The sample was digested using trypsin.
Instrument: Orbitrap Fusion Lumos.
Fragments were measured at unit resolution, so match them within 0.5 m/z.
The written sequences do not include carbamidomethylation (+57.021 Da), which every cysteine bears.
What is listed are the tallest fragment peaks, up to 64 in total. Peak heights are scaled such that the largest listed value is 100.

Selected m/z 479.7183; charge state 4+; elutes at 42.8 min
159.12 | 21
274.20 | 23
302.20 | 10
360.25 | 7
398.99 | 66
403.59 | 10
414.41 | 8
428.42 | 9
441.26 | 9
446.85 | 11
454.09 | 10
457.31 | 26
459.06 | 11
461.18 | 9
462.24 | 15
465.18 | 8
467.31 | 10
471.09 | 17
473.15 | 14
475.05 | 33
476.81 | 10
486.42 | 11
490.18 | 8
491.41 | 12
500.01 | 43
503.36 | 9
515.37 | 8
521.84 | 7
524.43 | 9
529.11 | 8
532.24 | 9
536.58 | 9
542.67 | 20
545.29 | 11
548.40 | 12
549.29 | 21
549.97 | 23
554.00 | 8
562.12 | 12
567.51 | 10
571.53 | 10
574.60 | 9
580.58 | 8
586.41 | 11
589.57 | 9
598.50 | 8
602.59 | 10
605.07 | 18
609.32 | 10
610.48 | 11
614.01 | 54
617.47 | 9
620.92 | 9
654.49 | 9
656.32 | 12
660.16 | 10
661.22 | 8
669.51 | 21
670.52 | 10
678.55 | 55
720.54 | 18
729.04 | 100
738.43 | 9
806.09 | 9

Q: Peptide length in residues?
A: 17 residues.

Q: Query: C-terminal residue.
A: Arginine [R].

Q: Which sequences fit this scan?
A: SADWTEEVSDHRGEAAR
ID confidence: 99%

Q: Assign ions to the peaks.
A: 274.20 is b3, 398.99 is y7(2+), 500.01 is y9(2+), 503.36 is y5 or b9(2+), 549.29 is y10(2+), 614.01 is y11(2+), 678.55 is y12(2+), 729.04 is y13(2+)

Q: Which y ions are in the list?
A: y7, y9, y10, y11, y12 and y13.